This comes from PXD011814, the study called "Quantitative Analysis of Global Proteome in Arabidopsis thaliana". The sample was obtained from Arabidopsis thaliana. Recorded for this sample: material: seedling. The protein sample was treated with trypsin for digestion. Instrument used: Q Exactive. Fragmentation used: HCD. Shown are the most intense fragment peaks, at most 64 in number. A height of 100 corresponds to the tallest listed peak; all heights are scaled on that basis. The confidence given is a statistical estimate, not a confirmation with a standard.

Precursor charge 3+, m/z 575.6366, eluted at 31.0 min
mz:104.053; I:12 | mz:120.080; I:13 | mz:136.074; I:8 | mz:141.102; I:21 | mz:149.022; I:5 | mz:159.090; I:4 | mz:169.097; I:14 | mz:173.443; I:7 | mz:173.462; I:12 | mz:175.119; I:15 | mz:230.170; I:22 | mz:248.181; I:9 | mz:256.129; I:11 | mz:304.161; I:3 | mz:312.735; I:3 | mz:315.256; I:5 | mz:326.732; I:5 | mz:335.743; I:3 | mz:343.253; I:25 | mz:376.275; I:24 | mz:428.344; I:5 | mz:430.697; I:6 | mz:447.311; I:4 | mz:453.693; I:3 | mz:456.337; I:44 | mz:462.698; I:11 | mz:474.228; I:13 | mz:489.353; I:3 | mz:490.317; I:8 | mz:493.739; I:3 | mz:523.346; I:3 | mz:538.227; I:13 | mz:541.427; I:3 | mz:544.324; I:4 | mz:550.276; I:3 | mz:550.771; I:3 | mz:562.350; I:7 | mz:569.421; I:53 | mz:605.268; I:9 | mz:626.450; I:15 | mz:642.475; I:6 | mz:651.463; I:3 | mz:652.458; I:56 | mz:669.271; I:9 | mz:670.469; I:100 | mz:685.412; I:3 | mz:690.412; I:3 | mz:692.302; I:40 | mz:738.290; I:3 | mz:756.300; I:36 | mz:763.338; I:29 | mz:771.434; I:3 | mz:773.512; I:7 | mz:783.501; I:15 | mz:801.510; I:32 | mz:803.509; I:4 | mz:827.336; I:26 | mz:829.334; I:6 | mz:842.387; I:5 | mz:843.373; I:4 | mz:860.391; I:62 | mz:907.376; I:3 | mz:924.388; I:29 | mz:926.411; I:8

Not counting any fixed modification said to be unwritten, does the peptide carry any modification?
Yes, report a TMT 6/10/11-plex tag on the N-terminus and oxidation on M11.

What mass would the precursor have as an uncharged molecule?
1723.888 Da, calculated as (m/z − 1.00728) × 3.

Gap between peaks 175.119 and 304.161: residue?
Difference 129.042, in line with glutamate (E) (residue mass 129.043).

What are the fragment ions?
- 175.119: y1
- 304.161: y2
- 538.227: y4
- 669.271: y5
- 756.300: y6
- 827.336: y7
- 924.388: y8
- 462.698: y8^2
- 343.253: b1
- 456.337: b2
- 569.421: b3
- 670.469: b4
- 801.510: b5
- 474.228: y4-CH4SO
- 605.268: y5-CH4SO
- 692.302: y6-CH4SO
- 738.290: y6-H2O
- 763.338: y7-CH4SO
- 860.391: y8-CH4SO
- 430.697: y8-CH4SO^2
- 453.693: y8-H2O^2
- 652.458: b4-H2O
- 783.501: b5-H2O
- 315.256: a1
- 428.344: a2
- 541.427: a3
- 642.475: a4
- 773.512: a5
- 141.102: int PA-CO
- 169.097: int PA
- 256.129: int PAS
- 104.053: Imm-M
- 230.170: cleaved tag

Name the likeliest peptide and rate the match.
(+229.16)-LILTMPASMSM(+15.99)ER
Match confidence: firm

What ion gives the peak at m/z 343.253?
The peak at m/z 343.253 comes from b1, that is, the first residue (L), charge 1+.

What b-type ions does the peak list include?
b1, b2, b3, b4 and b5.

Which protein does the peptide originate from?
Cysteine synthase, mitochondrial (OASC, Q43725), residues 201 to 213; it is shared, with other genes numbering 2.